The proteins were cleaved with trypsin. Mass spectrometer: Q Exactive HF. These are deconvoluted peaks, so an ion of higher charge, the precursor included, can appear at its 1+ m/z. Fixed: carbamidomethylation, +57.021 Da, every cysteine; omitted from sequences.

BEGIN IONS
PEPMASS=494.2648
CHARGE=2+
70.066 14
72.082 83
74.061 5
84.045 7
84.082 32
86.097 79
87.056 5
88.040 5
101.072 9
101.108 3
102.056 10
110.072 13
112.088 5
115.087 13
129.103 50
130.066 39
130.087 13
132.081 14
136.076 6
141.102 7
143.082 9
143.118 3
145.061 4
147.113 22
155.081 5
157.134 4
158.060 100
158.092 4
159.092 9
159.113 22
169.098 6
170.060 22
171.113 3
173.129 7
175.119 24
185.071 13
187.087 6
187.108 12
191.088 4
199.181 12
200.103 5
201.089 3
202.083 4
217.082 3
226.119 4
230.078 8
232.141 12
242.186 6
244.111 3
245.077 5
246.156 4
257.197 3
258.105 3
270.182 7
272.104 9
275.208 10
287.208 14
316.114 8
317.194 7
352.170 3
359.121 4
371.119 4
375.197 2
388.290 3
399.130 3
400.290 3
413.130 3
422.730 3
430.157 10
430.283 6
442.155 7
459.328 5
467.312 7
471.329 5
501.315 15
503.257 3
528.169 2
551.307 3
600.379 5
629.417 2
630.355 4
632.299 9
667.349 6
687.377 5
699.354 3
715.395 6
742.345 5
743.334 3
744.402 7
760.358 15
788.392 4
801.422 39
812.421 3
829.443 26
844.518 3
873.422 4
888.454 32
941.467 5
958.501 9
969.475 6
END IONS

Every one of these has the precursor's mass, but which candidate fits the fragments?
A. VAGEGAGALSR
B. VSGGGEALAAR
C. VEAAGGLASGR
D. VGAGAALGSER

B fits best.

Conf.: almost certain
Peak labels: imm. V at 72.082, imm. L/I at 86.097, y9 at 801.422, y10 at 888.454, y1 at 175.119, a2 at 159.113, y5 at 501.315, b2 at 187.108, imm. E at 102.056, y8 at 744.402, imm. E-H2O at 84.045, y3 at 317.194, b2-H2O at 169.098, imm. R-NH3 at 112.088, y7 at 687.377, y1-NH3 at 158.092, b3-H2O at 226.119, int. SGG at 202.083, y2 at 246.156, y6 at 630.355